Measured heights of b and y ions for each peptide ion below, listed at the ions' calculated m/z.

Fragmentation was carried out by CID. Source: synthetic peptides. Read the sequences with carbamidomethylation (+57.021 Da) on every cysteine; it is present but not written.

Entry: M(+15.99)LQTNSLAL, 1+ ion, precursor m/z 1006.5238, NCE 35
389.185	132	b3
490.233	63	b4
517.298	3	y5
604.276	156	b5
618.346	134	y6
691.308	169	b6
746.404	182	y7
804.392	639	b7
859.488	38	y8
875.429	999	b8

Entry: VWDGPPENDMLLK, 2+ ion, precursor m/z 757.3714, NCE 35
260.197	68	y2
286.155	376	b2
367.199	19	y6++
373.281	86	y3
401.182	260	b3
458.203	308	b4
480.247	30	y8++
504.321	94	y4
528.773	456	y9++
555.256	57	b5
557.284	108	y10++
614.798	149	y11++
619.348	92	y5
652.309	60	b6
707.837	339	y12++
733.391	136	y6
781.352	65	b7
862.434	64	y7
895.394	112	b8
959.487	190	y8
1010.421	69	b9
1056.539	733	y9
1113.561	715	y10
1141.462	45	b10
1228.588	999	y11
1254.546	98	b11
1367.630	132	b12
1414.667	4	y12

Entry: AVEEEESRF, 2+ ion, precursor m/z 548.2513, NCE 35
166.086	164	y1
171.113	160	b2
269.635	1	y4++
300.155	147	b3
322.187	151	y2
334.156	34	y5++
398.677	8	y6++
409.219	424	y3
429.198	154	b4
463.199	511	y7++
465.712	999	b8++
512.733	86	y8++
538.262	437	y4
558.241	117	b5
667.305	418	y5
687.283	157	b6
774.315	71	b7
796.347	532	y6
925.390	842	y7
930.416	869	b8
1024.458	4	y8

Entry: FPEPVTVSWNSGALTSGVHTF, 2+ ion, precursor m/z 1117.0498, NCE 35
374.171	71	b3
404.193	130	y3
471.224	2	b4
503.261	9	y4
560.283	81	y5
570.292	110	b5
647.315	171	y6
671.340	56	b6
688.833	8	y13++
732.349	22	y14++
748.362	272	y7
770.408	275	b7
832.407	31	y16++
857.440	83	b8
861.446	187	y8
930.468	497	y18++
932.484	75	y9
983.987	650	b19++
989.505	197	y10
994.989	135	y19++
1034.510	774	b20++
1043.516	259	y20++
1043.520	259	b9
1076.537	264	y11
1157.563	78	b10
1190.580	345	y12
1244.595	58	b11
1301.616	35	b12
1372.653	77	b13
1376.659	297	y13
1463.691	999	y14
1485.737	118	b14
1562.760	207	y15
1586.785	64	b15
1663.807	254	y16
1673.817	28	b16
1730.838	17	b17
1762.876	18	y17
1829.907	163	b18
1859.929	155	y18
1988.971	40	y19

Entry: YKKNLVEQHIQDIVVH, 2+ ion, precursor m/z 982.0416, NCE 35
292.166	7	b2
354.214	25	y3
420.261	9	b3
467.298	61	y4
502.282	3	b8++
534.303	8	b4
570.812	4	b9++
582.325	23	y5
609.317	1	y10++
627.354	3	b10++
647.388	26	b5
691.383	8	b11++
710.383	36	y6
715.394	3	y12++
746.456	84	b6
748.896	21	b12++
772.415	14	y13++
805.438	95	b13++
823.467	59	y7
836.462	150	y14++
854.973	280	b14++
875.499	71	b7
900.510	16	y15++
904.507	999	b15++
960.526	74	y8
1003.557	49	b8
1088.585	38	y9
1140.616	47	b9
1217.627	103	y10
1253.700	69	b10
1316.696	66	y11
1381.759	41	b11
1429.780	21	y12
1496.786	109	b12
1543.823	37	y13
1609.870	64	b13
1671.918	6	y14
1708.938	99	b14
1808.006	75	b15